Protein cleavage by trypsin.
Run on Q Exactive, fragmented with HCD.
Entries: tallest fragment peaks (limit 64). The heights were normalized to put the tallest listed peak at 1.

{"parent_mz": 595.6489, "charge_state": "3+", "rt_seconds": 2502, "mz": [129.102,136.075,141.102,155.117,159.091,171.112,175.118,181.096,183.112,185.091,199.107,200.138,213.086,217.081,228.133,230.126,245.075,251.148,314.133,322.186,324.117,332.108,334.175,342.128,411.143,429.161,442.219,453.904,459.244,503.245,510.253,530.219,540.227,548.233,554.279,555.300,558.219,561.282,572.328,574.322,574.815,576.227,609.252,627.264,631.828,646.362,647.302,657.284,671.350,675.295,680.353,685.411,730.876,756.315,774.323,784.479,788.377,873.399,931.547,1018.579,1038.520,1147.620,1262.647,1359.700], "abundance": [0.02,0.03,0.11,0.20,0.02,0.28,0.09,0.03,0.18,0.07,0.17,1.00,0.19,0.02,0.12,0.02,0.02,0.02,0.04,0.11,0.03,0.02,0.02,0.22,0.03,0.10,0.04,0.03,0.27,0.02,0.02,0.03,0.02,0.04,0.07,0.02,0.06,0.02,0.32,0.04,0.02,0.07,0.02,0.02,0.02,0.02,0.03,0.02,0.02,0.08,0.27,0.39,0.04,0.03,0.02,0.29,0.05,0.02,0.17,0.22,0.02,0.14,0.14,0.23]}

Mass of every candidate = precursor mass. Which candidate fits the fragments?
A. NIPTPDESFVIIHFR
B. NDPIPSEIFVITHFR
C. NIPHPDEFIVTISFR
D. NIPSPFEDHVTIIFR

Chosen: A (NIPTPDESFVIIHFR). In terms of matched b and y ions, the counts are 16 for A, 4 for B, 4 for C and 4 for D.

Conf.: confident
Fragment annotation:
| m/z | ion |
|---|---|
| 175.118 | y1 +R |
| 322.186 | y2 +F |
| 459.244 | y3 +H |
| 230.126 | y3(2+) |
| 572.328 | y4 +I |
| 685.411 | y5 +I |
| 784.479 | y6 +V |
| 931.547 | y7 +F |
| 1018.579 | y8 +S |
| 1147.620 | y9 +E |
| 1262.647 | y10 +D |
| 631.828 | y10(2+) |
| 1359.700 | y11 +P |
| 680.353 | y11(2+) |
| 730.876 | y12(2+) +T |
| 228.133 | b2 +NI |
| 442.219 | y3-17 |
| 555.300 | y4-17 |
| 671.350 | y11-18(2+) |
| 200.138 | a2 |
| 171.112 | internal-PT-28 |
| 181.096 | internal-PT-18 |
| 185.091 | internal-PD-28 |
| 199.107 | internal-PT |
| 213.086 | internal-PD |
| 217.081 | internal-ES |
| 245.075 | internal-DE |
| 251.148 | internal-IH |
| 314.133 | internal-TPD |
| 324.117 | internal-PDE-18 |
| 332.108 | internal-DES |
| 334.175 | internal-SFV |
| 342.128 | internal-PDE |
| 429.161 | internal-PDES |
| 540.227 | internal-PTPDE |
| 576.227 | internal-PDESF |
| 627.264 | internal-PTPDES |
| 675.295 | internal-PDESFV |